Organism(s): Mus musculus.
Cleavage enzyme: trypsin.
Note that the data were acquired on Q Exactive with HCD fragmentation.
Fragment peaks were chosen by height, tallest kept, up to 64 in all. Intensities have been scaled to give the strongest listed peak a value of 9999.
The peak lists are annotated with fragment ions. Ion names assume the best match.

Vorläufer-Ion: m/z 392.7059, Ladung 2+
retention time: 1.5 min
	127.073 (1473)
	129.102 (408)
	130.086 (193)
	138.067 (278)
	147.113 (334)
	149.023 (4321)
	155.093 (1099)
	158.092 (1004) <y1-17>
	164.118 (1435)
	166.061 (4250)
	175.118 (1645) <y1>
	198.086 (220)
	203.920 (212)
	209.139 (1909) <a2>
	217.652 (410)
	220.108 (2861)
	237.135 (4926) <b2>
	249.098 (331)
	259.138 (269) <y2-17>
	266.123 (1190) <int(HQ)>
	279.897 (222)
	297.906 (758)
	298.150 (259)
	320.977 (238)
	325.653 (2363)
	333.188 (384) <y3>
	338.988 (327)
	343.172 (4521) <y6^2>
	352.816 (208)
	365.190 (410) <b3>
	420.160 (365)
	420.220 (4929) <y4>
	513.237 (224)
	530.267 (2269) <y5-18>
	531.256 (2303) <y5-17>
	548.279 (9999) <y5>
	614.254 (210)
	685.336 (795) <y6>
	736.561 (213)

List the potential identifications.
VHQSGTR - secure

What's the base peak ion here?
The peak at m/z 548.279 comes from y5, that is, the last 5 residues (QSGTR), charge 1+.